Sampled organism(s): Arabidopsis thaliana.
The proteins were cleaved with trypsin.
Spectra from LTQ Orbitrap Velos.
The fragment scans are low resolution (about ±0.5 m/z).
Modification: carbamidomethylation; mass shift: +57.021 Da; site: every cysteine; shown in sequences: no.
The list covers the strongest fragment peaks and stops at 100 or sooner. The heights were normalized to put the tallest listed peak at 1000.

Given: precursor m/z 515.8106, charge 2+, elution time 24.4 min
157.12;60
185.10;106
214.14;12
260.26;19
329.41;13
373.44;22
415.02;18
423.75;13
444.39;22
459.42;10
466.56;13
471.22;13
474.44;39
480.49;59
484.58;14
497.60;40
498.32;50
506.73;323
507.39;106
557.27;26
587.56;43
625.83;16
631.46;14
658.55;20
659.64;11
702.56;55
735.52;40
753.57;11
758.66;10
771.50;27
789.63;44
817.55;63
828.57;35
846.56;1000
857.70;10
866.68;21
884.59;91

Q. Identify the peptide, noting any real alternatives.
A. ALGSDLTLIK (firm, 99%)

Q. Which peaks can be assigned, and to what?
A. y8 at 846.56, precursor-H2O(2+) at 506.73, b2 at 185.10, b9 at 884.59, a2 at 157.12, y9(2+) at 480.49, y6 at 702.56, y7 at 789.63, y5 at 587.56, y4 at 474.44, y8-H2O at 828.57, b8 at 771.50, b6 at 557.27, b5 at 444.39, y3 at 373.44, b9-H2O at 866.68, b7 at 658.55, y2 at 260.26, b7 iso1 at 659.64

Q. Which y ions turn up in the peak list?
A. y2, y3, y4, y5, y6, y7, y8 and y9.

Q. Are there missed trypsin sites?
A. No missed sites.

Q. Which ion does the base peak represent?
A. That's y8 at m/z 846.56, in other words the last 8 residues (GSDLTLIK), charge 1+.